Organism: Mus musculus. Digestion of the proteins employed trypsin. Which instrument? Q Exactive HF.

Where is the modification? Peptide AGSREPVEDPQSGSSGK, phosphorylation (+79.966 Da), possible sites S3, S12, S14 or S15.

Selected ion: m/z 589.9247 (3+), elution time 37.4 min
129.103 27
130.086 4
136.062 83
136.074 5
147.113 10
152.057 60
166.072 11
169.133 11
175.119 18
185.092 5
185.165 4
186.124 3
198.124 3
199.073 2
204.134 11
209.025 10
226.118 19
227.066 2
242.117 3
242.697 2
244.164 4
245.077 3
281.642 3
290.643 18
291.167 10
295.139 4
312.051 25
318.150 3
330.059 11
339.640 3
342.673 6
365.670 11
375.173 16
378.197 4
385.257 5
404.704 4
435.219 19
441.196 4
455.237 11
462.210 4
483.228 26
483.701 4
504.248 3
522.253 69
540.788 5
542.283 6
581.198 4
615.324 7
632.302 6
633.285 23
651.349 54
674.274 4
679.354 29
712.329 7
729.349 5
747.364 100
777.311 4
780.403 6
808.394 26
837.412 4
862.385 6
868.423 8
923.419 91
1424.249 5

S3 is the site: AGS[Phospho]REPVEDPQSGSSGK. Supporting ion data: y6 at 522.253, y8 at 747.364 and y9 at 862.385. Fit: S3, not S12. For y5 at 435.219, y6 at 522.253 and y8 at 747.364, S3 gives a match and placement on S14 gives none. y5 at 435.219, y6 at 522.253 and y8 at 747.364 can be explained by S3 but not by S15.

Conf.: very high
Explained peaks: 129.103 y1-H2O, 130.086 y1-NH3, 147.113 y1, 186.124 y2-H2O, 198.124 int PQ-CO, 204.134 y2, 226.118 int PQ, 227.066 int ED-H2O, 242.117 b5-H3PO4^2+, 245.077 int ED, 290.643 b6-H3PO4^2+, 291.167 y3, 365.670 y8-NH3^2+, 378.197 y4, 404.704 b8-H3PO4^2+, 435.219 y5, 441.196 int PVED, 462.210 b9-H3PO4^2+, 483.228 b5-H3PO4, 504.248 y6-H2O, 522.253 y6, 632.302 y7-H2O, 633.285 y7-NH3, 679.354 b7-H3PO4, 729.349 y8-H2O, 747.364 y8, 808.394 b8-H3PO4, 862.385 y9, 923.419 b9-H3PO4